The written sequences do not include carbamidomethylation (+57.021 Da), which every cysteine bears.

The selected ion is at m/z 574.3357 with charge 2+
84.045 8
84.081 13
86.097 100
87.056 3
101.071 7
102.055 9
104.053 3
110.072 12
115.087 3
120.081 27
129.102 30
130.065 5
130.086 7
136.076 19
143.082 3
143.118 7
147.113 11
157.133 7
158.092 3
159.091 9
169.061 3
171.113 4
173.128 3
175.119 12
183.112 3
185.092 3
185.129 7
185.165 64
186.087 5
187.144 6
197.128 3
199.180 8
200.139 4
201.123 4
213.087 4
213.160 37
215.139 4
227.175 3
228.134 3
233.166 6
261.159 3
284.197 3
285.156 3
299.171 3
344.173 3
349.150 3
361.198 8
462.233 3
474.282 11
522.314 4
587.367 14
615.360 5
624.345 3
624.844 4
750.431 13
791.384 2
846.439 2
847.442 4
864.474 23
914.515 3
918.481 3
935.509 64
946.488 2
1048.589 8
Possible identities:
1. VLANYLLWR	99%
Modifications: none
Molecular formula: C56H86N14O12
Error: +1.6 ppm
Bond coverage: 8 of 8
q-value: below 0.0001
Protein: Uncharacterized protein (100114362, A0A7M7H0Y5)
Location: 339-347
Organism: Nasonia vitripennis
Precursor neutral mass: 1146.657 Da
Matched peaks:
m/z 86.097: immonium L/I
m/z 87.056: immonium N
m/z 136.076: immonium Y
m/z 157.133: int LA-CO
m/z 158.092: y1-NH3
m/z 159.091: immonium W
m/z 175.119: y1
m/z 185.129: int LA
m/z 185.165: a2
m/z 186.087: int AN
m/z 199.180: int LL-CO
m/z 213.160: b2
m/z 227.175: int LL
m/z 284.197: b3
m/z 299.171: int LAN
m/z 344.173: y2-NH3
m/z 349.150: int ANY
m/z 361.198: y2
m/z 462.233: int LANY
m/z 474.282: y3
m/z 587.367: y4
m/z 750.431: y5
m/z 847.442: y6-NH3
m/z 864.474: y6
m/z 918.481: y7-NH3
m/z 935.509: y7
m/z 1048.589: y8

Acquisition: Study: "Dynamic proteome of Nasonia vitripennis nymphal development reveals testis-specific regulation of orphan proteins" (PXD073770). Species sampled: Nasonia vitripennis. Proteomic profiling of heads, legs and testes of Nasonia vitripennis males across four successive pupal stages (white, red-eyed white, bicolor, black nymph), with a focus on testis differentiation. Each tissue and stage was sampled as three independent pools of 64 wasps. Enzymatic digestion was performed using trypsin. Acquired on Q Exactive HF.